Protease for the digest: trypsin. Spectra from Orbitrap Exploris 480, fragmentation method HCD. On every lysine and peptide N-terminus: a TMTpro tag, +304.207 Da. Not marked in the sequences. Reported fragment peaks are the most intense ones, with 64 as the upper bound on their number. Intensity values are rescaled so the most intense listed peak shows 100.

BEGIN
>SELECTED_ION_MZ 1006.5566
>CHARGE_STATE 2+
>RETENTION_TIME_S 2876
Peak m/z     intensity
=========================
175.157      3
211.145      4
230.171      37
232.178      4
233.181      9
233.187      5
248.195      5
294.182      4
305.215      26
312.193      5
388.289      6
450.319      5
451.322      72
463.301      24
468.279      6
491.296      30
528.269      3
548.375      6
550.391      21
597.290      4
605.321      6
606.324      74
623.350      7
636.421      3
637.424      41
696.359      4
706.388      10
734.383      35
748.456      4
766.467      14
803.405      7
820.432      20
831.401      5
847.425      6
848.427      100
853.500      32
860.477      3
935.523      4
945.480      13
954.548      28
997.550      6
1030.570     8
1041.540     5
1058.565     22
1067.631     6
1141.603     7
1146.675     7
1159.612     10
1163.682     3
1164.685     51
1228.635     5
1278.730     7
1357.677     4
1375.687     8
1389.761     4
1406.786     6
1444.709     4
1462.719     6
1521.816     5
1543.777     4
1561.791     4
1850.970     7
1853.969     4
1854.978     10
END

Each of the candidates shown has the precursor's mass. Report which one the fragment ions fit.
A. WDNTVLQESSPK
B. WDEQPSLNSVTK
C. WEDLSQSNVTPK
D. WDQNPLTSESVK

D: WDQNPLTSESVK. b and y ions matched: 7 for A, 6 for B, 5 for C and 21 for D.

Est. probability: 0.99
Annotated peaks:
211.145 → internal PL
294.182 → internal PLT-H2O
305.215 → intact tag
312.193 → internal PLT
451.322 → y1+
463.301 → a1+
491.296 → b1+
528.269 → internal PLTSE
550.391 → y2+
606.324 → b2+
637.424 → y3+
706.388 → a3+
734.383 → b3+
748.456 → y4-H2O+
766.467 → y4+
820.432 → a4+
831.401 → b4-NH3+
848.427 → b4+
853.500 → y5+
945.480 → b5+
954.548 → y6+
997.550 → p-H2O++
1030.570 → a6+
1041.540 → b6-NH3+
1058.565 → b6+
1067.631 → y7+
1141.603 → b7-H2O+
1146.675 → y8-H2O+
1159.612 → b7+
1164.685 → y8+
1228.635 → b8-H2O+
1278.730 → y9+
1357.677 → b9-H2O+
1375.687 → b9+
1389.761 → y10-NH3+
1406.786 → y10+
1444.709 → b10-H2O+
1462.719 → b10+
1521.816 → y11+
1543.777 → b11-H2O+
1561.791 → b11+